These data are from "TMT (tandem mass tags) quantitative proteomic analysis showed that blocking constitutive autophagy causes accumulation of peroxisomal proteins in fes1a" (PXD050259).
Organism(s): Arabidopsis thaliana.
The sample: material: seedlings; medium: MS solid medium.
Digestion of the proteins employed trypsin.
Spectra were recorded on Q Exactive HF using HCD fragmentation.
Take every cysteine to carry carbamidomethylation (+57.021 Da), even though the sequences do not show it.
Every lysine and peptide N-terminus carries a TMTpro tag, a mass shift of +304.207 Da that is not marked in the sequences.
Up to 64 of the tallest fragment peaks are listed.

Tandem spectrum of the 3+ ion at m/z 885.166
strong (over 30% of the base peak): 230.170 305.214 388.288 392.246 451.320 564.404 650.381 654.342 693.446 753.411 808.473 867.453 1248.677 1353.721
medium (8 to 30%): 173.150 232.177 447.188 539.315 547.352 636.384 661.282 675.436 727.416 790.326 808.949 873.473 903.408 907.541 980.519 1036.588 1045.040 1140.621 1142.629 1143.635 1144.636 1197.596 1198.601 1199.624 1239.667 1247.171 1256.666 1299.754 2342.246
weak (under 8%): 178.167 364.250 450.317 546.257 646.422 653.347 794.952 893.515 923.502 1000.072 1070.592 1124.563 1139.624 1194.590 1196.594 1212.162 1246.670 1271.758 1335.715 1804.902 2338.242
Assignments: y1 = 451.320, y2 = 564.404, y3 = 693.446, y4 = 808.473, y5 = 907.541, y6 = 1036.588, y8 = 1256.666, y9 = 1353.721, y10++ = 893.515, y12++ = 1000.072, b1 = 392.246, b2 = 539.315, b3 = 654.342, b4 = 753.411, b5 = 867.453, b6 = 1299.754, b6++ = 650.381, b8++ = 727.416, b9++ = 808.949, b10++ = 873.473, b12++ = 980.519, b13++ = 1045.040, y3-H2O = 675.436, y9-H2O = 1335.715, a1 = 364.250, a6 = 1271.758, internal PGYE = 447.188, internal PGYEV = 546.257, internal NK = 547.352, internal VNK = 646.422, internal PGYEVD = 661.282, cleaved tag = 305.214
Candidates, best first:
1) SFDVNKPGYEVDEIK selected as M+1 | 99%
Intensity explained: 64%
Backbone bonds with an ion: 14 of 14
Precursor neutral mass: 2652.476 Da (M+1 peak)
Residues the ladder does not order: none